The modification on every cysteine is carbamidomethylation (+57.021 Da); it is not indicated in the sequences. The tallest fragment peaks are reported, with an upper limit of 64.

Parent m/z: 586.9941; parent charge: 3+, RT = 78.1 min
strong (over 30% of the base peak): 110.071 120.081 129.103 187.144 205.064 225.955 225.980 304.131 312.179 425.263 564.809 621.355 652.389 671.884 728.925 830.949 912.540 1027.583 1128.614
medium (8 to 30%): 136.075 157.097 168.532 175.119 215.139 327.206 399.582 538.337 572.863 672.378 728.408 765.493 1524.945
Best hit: VGM(ox)LTITDFINILHR, probability 99%
Mods: oxidation on M3; Molecular formula: C79H131N21O22S; Share of listed intensity explained: 73%; Backbone bonds with an ion: 12 of 14; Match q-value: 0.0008; Observed mass: 1757.960 Da; Cleavage: one end was not made by the enzyme; Order not fixed by the main ion series: V1-G2, F9-I10
Peak assignments:
immonium H	110.071
immonium F	120.081
a2	129.103
b2	157.097
y1	175.119
internal LT-CO	187.144
internal GM(ox)	205.064
internal LT	215.139
b3	304.131
y2	312.179
y3	425.263
y4	538.337
y9(2+)	564.809
y10(2+)	621.355
y5	652.389
y11(2+)	671.884
y12(2+)	728.408
y7	912.540
y8	1027.583
y9	1128.614

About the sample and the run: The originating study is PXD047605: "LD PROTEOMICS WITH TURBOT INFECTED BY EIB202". The analysed material came from Scophthalmus maximus. Experimental condition: material: liver lipid droplets; time: 48 hours post-injection; treatment: PBS injection (control). The peptides come from proteins digested with trypsin. Instrument used: Q Exactive HF. Fragmentation used: HCD.